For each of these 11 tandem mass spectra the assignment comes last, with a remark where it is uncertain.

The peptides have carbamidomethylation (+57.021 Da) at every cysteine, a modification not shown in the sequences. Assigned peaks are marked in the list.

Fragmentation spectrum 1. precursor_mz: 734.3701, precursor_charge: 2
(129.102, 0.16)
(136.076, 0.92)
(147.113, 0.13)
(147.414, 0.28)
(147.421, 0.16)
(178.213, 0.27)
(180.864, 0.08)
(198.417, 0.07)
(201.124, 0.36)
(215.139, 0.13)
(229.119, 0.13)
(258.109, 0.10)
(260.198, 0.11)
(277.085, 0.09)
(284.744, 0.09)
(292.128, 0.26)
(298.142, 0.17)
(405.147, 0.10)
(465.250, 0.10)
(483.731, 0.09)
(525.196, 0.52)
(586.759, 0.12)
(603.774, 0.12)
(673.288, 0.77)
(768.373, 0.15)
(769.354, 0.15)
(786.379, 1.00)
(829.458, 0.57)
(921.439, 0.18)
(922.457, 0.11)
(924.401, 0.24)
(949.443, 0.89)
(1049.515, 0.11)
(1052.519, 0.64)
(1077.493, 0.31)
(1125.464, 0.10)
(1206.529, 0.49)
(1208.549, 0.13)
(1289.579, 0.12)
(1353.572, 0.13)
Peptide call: none found
Measured neutral mass: 1466.726 Da

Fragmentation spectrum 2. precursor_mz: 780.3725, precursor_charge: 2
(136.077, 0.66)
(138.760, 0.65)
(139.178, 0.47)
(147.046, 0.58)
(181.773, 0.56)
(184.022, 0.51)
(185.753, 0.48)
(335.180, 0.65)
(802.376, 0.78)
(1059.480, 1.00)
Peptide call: unidentified
Measured neutral mass: 1558.730 Da

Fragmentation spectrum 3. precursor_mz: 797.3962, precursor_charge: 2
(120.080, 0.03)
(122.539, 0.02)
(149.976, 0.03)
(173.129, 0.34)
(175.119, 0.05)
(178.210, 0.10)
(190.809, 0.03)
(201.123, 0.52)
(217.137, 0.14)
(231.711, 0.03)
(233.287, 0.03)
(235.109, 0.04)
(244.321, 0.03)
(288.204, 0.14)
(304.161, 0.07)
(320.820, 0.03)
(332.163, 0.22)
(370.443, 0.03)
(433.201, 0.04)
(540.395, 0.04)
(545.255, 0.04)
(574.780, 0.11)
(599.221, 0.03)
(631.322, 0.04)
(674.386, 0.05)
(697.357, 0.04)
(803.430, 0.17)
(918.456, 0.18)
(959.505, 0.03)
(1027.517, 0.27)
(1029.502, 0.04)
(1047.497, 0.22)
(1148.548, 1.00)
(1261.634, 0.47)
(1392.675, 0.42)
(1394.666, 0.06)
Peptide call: no peptide assigned
Measured neutral mass: 1592.778 Da

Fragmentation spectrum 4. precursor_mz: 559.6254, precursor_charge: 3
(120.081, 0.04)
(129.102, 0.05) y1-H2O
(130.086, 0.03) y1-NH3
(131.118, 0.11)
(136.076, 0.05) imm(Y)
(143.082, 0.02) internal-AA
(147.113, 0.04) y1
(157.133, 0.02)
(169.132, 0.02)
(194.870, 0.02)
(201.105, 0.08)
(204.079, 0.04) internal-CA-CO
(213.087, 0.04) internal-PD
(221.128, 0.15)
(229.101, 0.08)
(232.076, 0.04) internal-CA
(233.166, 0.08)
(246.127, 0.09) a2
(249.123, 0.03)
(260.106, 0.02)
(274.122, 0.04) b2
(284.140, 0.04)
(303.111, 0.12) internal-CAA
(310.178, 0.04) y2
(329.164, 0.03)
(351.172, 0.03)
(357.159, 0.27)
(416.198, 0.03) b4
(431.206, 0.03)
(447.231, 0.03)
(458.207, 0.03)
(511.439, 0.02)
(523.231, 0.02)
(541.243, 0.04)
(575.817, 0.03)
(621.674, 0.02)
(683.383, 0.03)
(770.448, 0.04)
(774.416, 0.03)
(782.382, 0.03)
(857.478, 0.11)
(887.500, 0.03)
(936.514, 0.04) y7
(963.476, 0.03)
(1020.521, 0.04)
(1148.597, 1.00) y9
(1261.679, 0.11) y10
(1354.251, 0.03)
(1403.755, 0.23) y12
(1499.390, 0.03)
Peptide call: LCAALPDEERLVYK [good]
Measured neutral mass: 1675.854 Da

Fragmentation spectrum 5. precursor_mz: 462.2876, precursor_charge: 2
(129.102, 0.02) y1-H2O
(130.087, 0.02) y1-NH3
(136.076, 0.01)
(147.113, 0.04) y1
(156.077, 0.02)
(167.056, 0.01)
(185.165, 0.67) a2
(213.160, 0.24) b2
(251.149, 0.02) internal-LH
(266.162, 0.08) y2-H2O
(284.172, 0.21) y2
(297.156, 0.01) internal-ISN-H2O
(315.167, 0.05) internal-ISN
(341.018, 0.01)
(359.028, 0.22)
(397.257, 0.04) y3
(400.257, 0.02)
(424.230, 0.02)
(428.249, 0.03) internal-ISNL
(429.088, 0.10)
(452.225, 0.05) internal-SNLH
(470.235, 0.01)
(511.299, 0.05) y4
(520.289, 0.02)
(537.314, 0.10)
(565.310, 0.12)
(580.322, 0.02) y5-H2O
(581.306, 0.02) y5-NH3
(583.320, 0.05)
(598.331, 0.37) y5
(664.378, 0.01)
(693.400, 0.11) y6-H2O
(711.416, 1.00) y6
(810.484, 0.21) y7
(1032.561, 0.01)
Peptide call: LVISNLHK [firm]
Measured neutral mass: 922.561 Da

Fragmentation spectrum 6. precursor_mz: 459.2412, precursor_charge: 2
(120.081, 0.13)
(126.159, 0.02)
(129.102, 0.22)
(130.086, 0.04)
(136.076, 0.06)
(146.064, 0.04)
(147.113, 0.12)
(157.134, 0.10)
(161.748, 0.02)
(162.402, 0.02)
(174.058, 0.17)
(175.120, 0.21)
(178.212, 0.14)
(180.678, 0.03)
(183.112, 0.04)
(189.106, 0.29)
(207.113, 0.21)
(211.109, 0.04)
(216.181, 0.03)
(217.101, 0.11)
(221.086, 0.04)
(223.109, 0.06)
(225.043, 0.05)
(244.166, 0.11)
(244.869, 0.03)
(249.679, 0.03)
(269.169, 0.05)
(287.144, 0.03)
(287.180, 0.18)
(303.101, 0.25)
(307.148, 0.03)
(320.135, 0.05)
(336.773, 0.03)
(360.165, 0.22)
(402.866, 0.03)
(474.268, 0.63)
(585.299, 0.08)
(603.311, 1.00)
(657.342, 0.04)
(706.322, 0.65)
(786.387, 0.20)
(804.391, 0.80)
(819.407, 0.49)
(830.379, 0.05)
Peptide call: no confident match
Measured neutral mass: 916.468 Da

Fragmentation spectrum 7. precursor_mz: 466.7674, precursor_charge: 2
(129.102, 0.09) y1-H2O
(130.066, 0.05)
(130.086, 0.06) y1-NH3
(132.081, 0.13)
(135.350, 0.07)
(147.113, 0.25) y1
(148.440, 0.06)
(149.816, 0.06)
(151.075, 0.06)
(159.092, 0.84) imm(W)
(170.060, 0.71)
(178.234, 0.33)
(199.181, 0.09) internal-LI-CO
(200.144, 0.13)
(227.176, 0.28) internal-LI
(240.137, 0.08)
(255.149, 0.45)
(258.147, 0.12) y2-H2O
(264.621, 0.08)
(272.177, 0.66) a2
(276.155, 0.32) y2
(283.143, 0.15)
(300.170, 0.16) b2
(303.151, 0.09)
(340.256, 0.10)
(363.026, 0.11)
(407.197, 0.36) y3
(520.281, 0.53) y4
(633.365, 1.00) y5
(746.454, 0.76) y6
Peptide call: WLILMEK [good]
Measured neutral mass: 931.520 Da

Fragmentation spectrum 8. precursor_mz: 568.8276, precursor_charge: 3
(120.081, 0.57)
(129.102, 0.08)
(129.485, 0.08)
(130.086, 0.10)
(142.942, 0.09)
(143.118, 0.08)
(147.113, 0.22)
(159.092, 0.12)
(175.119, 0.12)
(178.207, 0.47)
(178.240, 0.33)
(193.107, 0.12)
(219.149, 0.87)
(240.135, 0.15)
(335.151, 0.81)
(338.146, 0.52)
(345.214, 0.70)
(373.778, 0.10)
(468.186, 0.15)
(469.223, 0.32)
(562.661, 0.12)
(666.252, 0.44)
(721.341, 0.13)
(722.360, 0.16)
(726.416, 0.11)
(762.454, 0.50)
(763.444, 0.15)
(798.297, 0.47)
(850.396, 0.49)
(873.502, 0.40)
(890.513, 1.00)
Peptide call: unknown
Measured neutral mass: 1703.461 Da

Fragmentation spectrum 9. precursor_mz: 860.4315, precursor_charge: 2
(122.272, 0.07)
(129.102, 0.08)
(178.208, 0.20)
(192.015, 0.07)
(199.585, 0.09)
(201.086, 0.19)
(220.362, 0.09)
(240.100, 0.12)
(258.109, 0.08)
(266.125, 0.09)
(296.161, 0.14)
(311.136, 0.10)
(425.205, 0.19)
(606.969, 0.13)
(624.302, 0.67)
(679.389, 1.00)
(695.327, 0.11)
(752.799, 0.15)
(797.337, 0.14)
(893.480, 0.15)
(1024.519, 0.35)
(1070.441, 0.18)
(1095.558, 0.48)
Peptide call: no confident match
Measured neutral mass: 1718.848 Da

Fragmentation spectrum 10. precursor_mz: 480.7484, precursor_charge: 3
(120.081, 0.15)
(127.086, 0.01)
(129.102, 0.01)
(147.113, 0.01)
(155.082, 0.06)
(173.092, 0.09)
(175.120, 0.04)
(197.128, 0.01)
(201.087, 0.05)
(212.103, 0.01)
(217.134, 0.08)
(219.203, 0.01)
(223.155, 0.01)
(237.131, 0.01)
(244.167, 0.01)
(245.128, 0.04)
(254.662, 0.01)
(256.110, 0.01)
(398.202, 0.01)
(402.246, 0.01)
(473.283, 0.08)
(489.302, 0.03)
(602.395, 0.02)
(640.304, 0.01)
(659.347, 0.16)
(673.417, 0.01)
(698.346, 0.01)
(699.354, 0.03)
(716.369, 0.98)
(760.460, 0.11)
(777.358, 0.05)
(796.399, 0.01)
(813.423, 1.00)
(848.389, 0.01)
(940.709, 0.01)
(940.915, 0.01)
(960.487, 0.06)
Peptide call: no confident match
Measured neutral mass: 1439.223 Da

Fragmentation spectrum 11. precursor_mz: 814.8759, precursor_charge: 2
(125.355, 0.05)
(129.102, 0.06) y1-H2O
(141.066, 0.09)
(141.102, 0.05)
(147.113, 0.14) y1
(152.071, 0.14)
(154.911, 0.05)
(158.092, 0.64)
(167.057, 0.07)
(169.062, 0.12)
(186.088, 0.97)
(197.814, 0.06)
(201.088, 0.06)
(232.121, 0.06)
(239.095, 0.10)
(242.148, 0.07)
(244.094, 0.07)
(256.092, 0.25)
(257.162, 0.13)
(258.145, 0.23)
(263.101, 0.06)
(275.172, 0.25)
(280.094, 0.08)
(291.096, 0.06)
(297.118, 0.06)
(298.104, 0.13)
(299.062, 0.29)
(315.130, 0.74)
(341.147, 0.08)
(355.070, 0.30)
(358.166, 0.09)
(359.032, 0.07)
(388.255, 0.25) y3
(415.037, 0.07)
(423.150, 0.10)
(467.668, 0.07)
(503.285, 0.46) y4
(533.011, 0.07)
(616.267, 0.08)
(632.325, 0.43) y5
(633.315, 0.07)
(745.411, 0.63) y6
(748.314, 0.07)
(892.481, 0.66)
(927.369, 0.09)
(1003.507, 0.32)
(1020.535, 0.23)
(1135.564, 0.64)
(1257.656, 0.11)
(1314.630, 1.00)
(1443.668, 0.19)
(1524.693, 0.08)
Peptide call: YNGTVM(+15.99)DSIEDQIK [tentative] / YNGTVM(+15.99)DSIEDIQK [speculative]
Measured neutral mass: 1627.737 Da

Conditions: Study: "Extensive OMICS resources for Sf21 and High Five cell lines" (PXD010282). Species listed for the study: Spodoptera frugiperda and Trichoplusia ni. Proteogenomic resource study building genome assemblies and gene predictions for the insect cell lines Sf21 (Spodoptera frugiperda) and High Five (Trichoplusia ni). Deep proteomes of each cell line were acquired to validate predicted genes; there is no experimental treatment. Peptides were produced with trypsin as the protease. Peaks come from MaxQuant's processed lists, in which most multiply charged fragments are given as 1+.